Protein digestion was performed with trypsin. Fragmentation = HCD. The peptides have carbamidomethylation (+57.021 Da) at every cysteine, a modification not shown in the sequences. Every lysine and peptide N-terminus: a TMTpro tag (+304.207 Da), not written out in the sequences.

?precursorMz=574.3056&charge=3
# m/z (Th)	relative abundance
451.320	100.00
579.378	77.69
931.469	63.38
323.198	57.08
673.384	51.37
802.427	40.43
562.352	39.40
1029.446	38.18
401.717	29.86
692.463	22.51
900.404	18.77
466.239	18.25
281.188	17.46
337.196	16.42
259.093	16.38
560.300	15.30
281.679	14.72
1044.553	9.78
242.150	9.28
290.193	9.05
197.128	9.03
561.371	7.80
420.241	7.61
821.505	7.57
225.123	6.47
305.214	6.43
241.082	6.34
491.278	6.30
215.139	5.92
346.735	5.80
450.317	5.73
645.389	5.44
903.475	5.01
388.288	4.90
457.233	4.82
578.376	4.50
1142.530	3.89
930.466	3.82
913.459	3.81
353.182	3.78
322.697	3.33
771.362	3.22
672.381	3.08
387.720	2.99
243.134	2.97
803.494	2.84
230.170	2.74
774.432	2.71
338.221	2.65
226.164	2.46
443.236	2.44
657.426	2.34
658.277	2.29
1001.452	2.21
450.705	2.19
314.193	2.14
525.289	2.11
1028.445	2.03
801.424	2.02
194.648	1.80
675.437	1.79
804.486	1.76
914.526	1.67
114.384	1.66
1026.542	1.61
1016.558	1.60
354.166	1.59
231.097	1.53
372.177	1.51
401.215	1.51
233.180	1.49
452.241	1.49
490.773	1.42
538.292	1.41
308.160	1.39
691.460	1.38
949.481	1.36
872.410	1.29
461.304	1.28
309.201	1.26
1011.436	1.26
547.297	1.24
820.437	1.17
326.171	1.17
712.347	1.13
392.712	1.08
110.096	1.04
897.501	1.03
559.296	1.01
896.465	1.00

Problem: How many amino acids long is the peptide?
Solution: The peptide is 9 residues long.

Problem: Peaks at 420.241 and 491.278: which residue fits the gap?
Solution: That is a gap of 71.037, so it matches alanine (A) (residue mass 71.037).

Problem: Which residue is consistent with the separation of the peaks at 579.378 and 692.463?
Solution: Gap: 113.085 | Match: leucine or isoleucine (L/I) | Residue mass: 113.084

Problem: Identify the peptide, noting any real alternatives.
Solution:
- DAS[Phospho]LEELQK [firm, 99%]

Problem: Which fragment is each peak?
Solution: 215.139 is int(LE-CO); 225.123 is int(LE-H2O); 226.164 is y1^2; 231.097 is int(EE-CO); 241.082 is int(EE-H2O); 242.150 is int(LQ); 243.134 is int(LE); 259.093 is int(EE); 281.679 is y2-NH3^2; 290.193 is y2^2; 305.214 is cleaved tag; 338.221 is y3-NH3^2; 346.735 is y3^2; 354.166 is int(LEE-H2O); 372.177 is int(LEE); 420.241 is b1; 451.320 is y1; 491.278 is b2; 560.300 is b3-H3PO4; 561.371 is y2-H2O; 562.352 is y2-NH3; 579.378 is y2; 658.277 is b3; 673.384 is b4-H3PO4; 675.437 is y3-NH3; 692.463 is y3; 771.362 is b4; 802.427 is b5-H3PO4; 803.494 is y4-H2O; 804.486 is y4-NH3; 821.505 is y4; 872.410 is a5; 900.404 is b5; 931.469 is b6-H3PO4; 1001.452 is a6; 1011.436 is b6-H2O; 1029.446 is b6; 1044.553 is b7-H3PO4; 1142.530 is b7

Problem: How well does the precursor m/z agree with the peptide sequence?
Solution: Error +0.5 ppm vs. calculated m/z 574.3053.